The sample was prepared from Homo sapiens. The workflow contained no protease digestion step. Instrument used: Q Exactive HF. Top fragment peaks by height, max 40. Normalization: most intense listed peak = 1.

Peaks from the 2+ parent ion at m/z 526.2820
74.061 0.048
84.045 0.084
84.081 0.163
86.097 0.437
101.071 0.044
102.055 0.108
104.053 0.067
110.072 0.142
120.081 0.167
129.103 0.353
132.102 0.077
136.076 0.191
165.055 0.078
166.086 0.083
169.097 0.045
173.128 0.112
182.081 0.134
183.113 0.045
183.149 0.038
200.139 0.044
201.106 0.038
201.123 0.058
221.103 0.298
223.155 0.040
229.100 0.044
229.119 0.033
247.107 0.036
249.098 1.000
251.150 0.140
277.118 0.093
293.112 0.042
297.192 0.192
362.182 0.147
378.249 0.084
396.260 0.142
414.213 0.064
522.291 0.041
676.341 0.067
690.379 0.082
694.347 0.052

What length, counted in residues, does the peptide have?
Length: 9 residues.

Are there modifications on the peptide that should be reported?
Affirmative: cyclisation to pyroglutamate on the N-terminus.

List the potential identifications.
1) (-17.03)-QHLPAKVEF | 95%

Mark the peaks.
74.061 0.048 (?)
84.045 0.084 (a1)
84.081 0.163 (K-NH3 immonium)
86.097 0.437 (L/I immonium)
101.071 0.044 (Q immonium)
102.055 0.108 (E immonium)
104.053 0.067 (?)
110.072 0.142 (H immonium)
120.081 0.167 (F immonium)
129.103 0.353 (?)
132.102 0.077 (?)
136.076 0.191 (?)
165.055 0.078 (?)
166.086 0.083 (y1)
169.097 0.045 (PA internal)
173.128 0.112 (?)
182.081 0.134 (?)
183.113 0.045 (?)
183.149 0.038 (?)
200.139 0.044 (AK internal)
201.106 0.038 (?)
201.123 0.058 (VE-CO internal)
221.103 0.298 (a2)
223.155 0.040 (HL-CO internal)
229.100 0.044 (?)
229.119 0.033 (VE internal)
247.107 0.036 (?)
249.098 1.000 (b2)
251.150 0.140 (HL internal)
277.118 0.093 (y2-H2O)
293.112 0.042 (?)
297.192 0.192 (PAK internal)
362.182 0.147 (b3)
378.249 0.084 (?)
396.260 0.142 (PAKV internal)
414.213 0.064 (?)
522.291 0.041 (y4)
676.341 0.067 (?)
690.379 0.082 (y6)
694.347 0.052 (?)

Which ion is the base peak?
mz=249.098; ion=b2; description=the first 2 residues (QH), charge 1+

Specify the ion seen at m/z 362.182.
The ion at m/z 362.182 is b3, corresponding to the first 3 residues (QHL), charge 1+.